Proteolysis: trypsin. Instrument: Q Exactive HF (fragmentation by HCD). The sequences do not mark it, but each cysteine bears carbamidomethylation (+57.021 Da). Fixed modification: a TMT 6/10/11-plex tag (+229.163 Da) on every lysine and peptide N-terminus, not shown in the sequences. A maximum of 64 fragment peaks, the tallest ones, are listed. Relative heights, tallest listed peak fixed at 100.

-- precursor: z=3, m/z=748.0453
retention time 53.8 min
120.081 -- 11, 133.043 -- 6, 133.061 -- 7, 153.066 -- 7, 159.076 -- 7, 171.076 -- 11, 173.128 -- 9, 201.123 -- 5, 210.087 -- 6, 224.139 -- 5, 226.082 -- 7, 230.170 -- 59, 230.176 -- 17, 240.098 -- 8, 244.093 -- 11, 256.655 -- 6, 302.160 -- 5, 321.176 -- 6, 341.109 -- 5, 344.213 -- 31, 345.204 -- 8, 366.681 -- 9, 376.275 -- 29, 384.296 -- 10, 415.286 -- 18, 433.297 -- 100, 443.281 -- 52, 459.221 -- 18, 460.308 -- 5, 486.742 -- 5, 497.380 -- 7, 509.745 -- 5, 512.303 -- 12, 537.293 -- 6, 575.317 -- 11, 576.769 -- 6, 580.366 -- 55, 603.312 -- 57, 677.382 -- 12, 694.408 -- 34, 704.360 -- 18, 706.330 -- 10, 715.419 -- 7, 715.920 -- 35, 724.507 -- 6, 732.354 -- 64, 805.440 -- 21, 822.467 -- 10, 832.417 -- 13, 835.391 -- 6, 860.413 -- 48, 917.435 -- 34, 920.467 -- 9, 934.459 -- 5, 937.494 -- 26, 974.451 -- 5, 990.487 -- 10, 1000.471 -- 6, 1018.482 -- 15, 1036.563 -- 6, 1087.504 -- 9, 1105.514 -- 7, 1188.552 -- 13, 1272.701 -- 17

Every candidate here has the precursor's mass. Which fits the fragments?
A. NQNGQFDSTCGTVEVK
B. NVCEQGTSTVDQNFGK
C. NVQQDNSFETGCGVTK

B, namely NVCEQGTSTVDQNFGK.

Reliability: confident, 99%
Annotated peaks: y1 376.275; y2 433.297; y3 580.366; y4 694.408; y5 822.467; y6 937.494; y7 1036.563; b1 344.213; b2 443.281; b3 603.312; b4 732.354; b5 860.413; b6 917.435; b7 1018.482; b8 1105.514; y4-NH3 677.382; y5-NH3 805.440; y6-NH3 920.467; b7-H2O 1000.471; b8-H2O 1087.504; b9-H2O 1188.552; a2 415.286; a3 575.317; a4 704.360; a5 832.417; a7 990.487; int GT 159.076; int TV-CO 173.128; int TV 201.123; int DQ 244.093; immonium F 120.081; immonium C(cam) 133.043; intact tag 230.170